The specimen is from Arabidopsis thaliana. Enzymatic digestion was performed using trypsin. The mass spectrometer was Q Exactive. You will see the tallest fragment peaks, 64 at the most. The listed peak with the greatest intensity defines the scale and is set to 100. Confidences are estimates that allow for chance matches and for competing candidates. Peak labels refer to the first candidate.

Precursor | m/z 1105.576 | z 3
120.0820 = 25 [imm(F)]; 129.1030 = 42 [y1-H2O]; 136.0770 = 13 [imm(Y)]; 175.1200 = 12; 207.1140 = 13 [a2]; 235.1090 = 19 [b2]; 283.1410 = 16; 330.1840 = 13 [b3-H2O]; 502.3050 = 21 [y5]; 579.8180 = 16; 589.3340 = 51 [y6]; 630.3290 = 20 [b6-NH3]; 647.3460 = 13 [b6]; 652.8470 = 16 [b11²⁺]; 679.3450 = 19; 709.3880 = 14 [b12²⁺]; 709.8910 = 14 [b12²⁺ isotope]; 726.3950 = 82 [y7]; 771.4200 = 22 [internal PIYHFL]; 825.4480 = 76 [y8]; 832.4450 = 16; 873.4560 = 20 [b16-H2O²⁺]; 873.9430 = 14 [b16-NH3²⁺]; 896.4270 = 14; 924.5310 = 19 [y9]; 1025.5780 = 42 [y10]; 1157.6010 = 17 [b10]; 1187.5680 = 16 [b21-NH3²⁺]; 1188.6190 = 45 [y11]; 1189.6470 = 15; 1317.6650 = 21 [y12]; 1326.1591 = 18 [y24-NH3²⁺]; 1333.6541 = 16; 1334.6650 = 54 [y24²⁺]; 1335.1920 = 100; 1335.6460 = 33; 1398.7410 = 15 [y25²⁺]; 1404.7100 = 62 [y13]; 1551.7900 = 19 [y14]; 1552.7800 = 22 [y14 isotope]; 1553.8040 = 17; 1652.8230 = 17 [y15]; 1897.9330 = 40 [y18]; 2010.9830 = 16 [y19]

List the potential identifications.
FSINGKPIYHFLGTSTFSEYTVVHSGQVAK, confident

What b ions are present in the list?
b2, b6, b10, b11 and b12.

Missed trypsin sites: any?
None.

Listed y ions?
y5, y6, y7, y8, y9, y10, y11, y12, y13, y14, y15, y18, y19, y24 and y25.